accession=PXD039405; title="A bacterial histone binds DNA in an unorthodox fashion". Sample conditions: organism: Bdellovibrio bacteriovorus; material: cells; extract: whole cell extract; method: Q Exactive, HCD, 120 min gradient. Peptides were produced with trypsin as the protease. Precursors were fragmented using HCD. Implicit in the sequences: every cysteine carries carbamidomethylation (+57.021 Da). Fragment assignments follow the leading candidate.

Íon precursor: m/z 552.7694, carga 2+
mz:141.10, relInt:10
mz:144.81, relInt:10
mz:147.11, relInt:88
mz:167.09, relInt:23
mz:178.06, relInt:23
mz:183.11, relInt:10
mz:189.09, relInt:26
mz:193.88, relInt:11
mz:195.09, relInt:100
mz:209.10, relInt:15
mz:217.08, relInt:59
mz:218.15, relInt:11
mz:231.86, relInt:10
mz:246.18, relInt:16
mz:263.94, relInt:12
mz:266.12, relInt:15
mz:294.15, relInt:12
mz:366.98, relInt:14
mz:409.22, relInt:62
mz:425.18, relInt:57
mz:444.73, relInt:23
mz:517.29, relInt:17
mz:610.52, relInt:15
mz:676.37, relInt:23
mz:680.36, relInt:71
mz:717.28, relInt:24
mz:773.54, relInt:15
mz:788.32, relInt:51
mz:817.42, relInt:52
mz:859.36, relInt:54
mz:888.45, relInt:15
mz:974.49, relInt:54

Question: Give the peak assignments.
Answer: 147.11 (y(1) +K); 246.18 (y(2) +V); 517.29 (y(5) +EAA); 680.36 (y(6) +Y); 817.42 (y(7) +H); 409.22 (y(7)^2); 888.45 (y(8) +A); 444.73 (y(8)^2); 217.08 (b(2) +SE); 425.18 (b(4) +AH); 717.28 (b(6) +YE); 788.32 (b(7) +A); 859.36 (b(8) +A); 189.09 (a(2)); 209.10 (internal-AH)

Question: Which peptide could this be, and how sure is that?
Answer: SEAHYEAAVK [0.99]

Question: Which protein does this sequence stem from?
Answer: Maltose/maltodextrin transport permease-like protein (B9G79_12605, A0A1Z3NA65, Bdellovibrio bacteriovorus), residues 298 to 307.

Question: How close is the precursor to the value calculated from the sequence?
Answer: The deviation from the calculated m/z of 552.7696 is -0.4 ppm.

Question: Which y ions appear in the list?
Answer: y1, y2, y5, y6, y7 and y8.

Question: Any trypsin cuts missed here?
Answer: Zero.